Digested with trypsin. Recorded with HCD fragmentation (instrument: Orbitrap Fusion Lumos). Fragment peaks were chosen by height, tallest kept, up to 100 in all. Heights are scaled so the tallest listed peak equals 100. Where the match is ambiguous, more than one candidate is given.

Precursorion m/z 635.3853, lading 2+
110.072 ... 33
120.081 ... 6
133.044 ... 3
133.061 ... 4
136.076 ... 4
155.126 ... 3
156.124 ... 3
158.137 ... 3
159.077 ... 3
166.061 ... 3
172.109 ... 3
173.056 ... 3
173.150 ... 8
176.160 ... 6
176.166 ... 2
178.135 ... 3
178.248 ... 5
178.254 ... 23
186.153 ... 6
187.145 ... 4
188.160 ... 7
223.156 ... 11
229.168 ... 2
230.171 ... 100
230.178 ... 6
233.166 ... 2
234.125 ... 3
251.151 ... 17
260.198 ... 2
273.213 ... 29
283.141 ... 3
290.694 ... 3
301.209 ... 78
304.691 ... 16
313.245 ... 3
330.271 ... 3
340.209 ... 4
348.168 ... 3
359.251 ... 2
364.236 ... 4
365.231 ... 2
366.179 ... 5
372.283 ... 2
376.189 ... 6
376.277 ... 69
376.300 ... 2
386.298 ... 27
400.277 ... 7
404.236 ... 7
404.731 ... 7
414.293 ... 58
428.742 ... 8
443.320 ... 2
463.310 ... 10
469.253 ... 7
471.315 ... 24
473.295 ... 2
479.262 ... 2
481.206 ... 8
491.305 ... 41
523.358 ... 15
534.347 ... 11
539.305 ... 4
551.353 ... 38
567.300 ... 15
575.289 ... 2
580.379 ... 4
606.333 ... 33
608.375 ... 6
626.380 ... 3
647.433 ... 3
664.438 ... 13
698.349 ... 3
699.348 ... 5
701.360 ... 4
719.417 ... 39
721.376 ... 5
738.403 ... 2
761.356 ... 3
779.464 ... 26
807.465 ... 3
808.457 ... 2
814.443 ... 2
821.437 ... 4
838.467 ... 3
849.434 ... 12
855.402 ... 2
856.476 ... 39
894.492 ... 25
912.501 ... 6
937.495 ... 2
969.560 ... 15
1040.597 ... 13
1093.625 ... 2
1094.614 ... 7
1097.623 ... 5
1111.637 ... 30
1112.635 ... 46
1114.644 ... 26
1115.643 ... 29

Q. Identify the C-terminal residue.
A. K, that is, lysine.

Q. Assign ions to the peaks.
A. 376.277: y(1) | 491.305: y(2) | 606.333: y(3) | 719.417: y(4) | 856.476: y(5) | 428.742: y(5)^2 | 969.560: y(6) | 301.209: b(1) | 414.293: b(2) | 551.353: b(3) | 664.438: b(4) | 779.464: b(5) | 894.492: b(6) | 359.251: y(1)-NH3 | 473.295: y(2)-H2O | 838.467: y(5)-H2O | 273.213: a(1) | 386.298: a(2) | 523.358: a(3) | 626.380: p-H2O^2 | 223.156: IH-CO internal | 251.151: IH internal | 364.236: IHL internal | 366.179: HLD internal | 479.262: IHLD internal | 481.206: HLDD internal | 110.072: immonium H | 230.171: tag ion

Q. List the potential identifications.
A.
- [TMT6plex]-AIHLDDK[TMT6plex], probability 0.99

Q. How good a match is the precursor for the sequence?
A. Referenced to the computed m/z of 635.3820, the error is +5.2 ppm.

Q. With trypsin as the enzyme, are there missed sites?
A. Missed cleavages: none.

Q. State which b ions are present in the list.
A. b1, b2, b3, b4, b5 and b6.

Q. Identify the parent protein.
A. Peptidoglycan-binding LysM (Dhaf_2273, B8FSU3), residues 211 to 217.